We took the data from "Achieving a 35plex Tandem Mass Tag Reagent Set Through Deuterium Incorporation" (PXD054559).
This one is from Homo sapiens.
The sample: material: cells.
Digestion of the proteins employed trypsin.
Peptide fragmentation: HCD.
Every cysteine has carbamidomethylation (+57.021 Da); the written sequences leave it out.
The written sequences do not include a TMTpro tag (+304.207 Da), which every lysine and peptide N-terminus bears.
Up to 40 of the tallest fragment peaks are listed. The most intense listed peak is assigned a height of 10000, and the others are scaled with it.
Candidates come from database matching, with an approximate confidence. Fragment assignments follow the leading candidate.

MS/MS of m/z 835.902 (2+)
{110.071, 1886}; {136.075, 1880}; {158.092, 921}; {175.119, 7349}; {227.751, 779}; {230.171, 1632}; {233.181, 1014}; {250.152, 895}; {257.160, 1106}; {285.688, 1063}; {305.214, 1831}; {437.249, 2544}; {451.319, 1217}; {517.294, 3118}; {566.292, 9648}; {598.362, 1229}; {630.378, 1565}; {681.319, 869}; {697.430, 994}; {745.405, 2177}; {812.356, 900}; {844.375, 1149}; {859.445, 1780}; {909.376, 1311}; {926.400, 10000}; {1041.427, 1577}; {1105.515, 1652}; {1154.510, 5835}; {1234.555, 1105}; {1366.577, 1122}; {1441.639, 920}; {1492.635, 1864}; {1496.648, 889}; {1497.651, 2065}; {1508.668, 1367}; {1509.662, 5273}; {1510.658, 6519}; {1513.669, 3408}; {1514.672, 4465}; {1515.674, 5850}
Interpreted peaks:
- y1 +R, 175.119
- y3 +YV, 437.249
- y4 +E, 566.292
- y5 +D, 681.319
- y6 +M, 812.356
- y7 +N, 926.400
- y8 +D, 1041.427
- y9 +I, 1154.510
- b2 +PD, 517.294
- b3 +I, 630.378
- b4 +D, 745.405
- b5 +N, 859.445
- b7 +MD, 1105.515
- b8 +E, 1234.555
- y1-NH3, 158.092
- y2-NH3, 257.160
- y7-NH3, 909.376
- Imm-Y, 136.075
- intact tag, 305.214
Possible identities: {"PDIDNMDEYVR": "99%"}
Calculated mass: 1669.7942 Da | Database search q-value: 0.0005 | Taxon: Homo sapiens | Measured neutral mass: 1669.789 Da